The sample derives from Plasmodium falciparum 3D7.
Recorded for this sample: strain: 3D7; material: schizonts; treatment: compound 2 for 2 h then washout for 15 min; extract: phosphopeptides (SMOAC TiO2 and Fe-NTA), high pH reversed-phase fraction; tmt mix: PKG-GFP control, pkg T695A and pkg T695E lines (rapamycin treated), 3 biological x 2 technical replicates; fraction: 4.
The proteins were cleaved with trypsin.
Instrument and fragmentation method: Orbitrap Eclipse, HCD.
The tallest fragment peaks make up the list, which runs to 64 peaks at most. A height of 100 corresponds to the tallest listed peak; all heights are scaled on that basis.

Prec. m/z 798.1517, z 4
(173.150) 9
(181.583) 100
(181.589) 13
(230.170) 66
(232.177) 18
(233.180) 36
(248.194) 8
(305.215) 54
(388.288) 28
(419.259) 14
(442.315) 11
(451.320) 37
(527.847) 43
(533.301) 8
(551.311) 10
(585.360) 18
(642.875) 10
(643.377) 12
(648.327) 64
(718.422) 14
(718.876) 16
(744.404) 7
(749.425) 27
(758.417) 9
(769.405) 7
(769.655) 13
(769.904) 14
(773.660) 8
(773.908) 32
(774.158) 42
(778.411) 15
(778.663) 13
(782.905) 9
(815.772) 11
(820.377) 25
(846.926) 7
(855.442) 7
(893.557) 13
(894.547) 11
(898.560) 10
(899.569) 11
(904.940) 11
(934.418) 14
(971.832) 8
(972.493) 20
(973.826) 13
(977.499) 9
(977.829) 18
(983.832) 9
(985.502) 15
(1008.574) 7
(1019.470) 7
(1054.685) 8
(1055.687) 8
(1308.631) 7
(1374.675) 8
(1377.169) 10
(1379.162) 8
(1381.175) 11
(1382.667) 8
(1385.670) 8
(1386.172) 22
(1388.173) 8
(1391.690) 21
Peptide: (+304.21)-NNDGDNK(+304.21)S(+79.97)QEDDDGNK(+304.21)K(+304.21) - 99%
Molecular formula: C103[13C]28H214N29[15N]8O51P
Calculated monoisotopic mass: 3188.5729 Da
Intensity explained: 33%
Bonds covered: 10 of 16
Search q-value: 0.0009
From protein: Protein PFC0760c (PFC0760c, O77384)
Species: Plasmodium falciparum
Observed mass: 3188.578 Da
Residues the ladder does not order: G4-D5, K7-D11, G14-N15
Marked peaks:
305.22  tag ion
419.26  b1+
442.32  y2++
451.32  y1+
527.85  y4++
533.30  b2+
585.36  y5++
642.88  y6++
643.38  y6++ isotope
648.33  b3+
773.66  precursor-H3PO4++++
820.38  b5+
846.93  b10-H3PO4++
934.42  b6+
1019.47  b13-H3PO4++
1054.69  y4+
1055.69  y4+ isotope
1377.17  y16-H2O++
1386.17  y16++